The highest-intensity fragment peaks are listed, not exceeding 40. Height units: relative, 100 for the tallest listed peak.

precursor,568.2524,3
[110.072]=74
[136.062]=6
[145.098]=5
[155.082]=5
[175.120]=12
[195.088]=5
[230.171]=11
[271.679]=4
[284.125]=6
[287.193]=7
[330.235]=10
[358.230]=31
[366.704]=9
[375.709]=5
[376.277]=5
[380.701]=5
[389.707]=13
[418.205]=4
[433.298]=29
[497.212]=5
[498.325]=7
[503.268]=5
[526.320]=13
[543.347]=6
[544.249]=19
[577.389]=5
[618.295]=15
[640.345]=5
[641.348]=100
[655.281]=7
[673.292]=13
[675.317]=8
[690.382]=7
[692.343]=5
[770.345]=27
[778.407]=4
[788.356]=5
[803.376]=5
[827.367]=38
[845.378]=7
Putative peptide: [TMT6plex]-GAPADHGPEGS[Phospho]GGER
Estimated probability: 0.99
Modified residues: a TMT 6/10/11-plex tag on the N-terminus and phosphorylation on S11 | Bonds covered: 7 of 14 | Protein match: Translocation protein SEC62 (Sec62, Q8BU14) | Precursor neutral mass: 1701.735 Da | Residues whose order the peaks leave open: P3-A4, G7-S11, G12-E14
Identified fragments:
- b5, 641.348
- imm H, 110.072
- y9-H3PO4, 827.367
- b2, 358.230
- y8-H3PO4, 770.345
- y6-H3PO4, 544.249
- b4, 526.320
- y7-H3PO4, 673.292
- b6 2+, 389.707
- y1, 175.120
- intact tag, 230.171
- a2, 330.235
- b1, 287.193
- a4, 498.325
- int. PAD, 284.125
- int. HG, 195.088
- b6-H2O 2+, 380.701
- int. GP, 155.082
- y4, 418.205
- b6, 778.407

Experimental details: The sample was obtained from Mus musculus. Sample conditions: strain: C57BL/6J; material: pancreatic islets.